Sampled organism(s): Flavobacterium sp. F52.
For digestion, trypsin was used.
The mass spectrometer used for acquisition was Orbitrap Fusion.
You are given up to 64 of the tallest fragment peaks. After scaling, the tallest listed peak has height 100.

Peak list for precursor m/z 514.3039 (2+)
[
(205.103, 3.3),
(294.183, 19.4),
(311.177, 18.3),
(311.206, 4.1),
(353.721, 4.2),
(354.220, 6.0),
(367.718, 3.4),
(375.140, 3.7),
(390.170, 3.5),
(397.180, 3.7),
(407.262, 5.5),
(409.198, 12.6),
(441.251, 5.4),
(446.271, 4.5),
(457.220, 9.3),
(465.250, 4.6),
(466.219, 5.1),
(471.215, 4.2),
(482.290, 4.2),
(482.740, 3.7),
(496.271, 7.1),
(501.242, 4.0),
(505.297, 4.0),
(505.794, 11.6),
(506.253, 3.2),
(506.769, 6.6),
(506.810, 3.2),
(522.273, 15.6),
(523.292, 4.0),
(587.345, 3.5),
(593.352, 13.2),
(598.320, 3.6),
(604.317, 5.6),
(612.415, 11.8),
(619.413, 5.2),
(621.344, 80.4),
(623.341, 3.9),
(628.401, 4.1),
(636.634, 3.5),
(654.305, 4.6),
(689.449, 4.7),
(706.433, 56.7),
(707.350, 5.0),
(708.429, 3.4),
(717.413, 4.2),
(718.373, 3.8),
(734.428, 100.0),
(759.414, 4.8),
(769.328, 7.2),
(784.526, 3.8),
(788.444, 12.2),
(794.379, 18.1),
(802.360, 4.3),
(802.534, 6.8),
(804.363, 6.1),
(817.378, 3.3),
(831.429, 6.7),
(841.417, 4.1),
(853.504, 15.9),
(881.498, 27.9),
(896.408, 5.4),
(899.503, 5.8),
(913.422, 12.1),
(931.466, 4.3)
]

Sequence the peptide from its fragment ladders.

Precursor neutral mass is 1026.593 Da (m/z 514.3039, charge state 2+).

Reading the y ions from the C-terminus, with water plus a proton (19.018) as the start:
y2 294.183: +275.165 = a gap that fits F + K (order open)
y3 407.262: +113.079 = L/I
y5 619.413: +212.151 = a gap that fits L/I + V (order open)
Last y ion to MH+: 408.19 = unidentified residues

The b series goes from the N-terminus, and its starting value is a proton (1.007):
b ion 409.198: +408.191 = unidentified residues
b ion 522.273: +113.075 = L/I
b ion 621.344: +99.071 = V
b ion 734.428: +113.084 = L/I
b ion 881.498: +147.070 = F
The gap from the last b ion to the whole peptide (MH+, less water) is 128.09, which corresponds to K

These steps get as far as [408.191]LVLFK, leaving the gaps open. L stands for leucine or isoleucine, which have the same mass.

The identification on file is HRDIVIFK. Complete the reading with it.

HRD accounts for the 408.191 gap (calc. 408.187).
Calculated mass 1026.597 Da; observed 1026.593 Da.

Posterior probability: 0.90
Ion assignments: 294.183 (y2), 407.262 (y3), 619.413 (y5), 409.198 (b3), 522.273 (b4), 621.344 (b5), 311.177 (b5 2+), 734.428 (b6), 367.718 (b6 2+), 881.498 (b7), 441.251 (b7 2+), 604.317 (b5-NH3), 717.413 (b6-NH3), 593.352 (a5), 706.433 (a6), 853.504 (a7), 505.297 (parent-H2O 2+), 505.794 (parent-NH3 2+)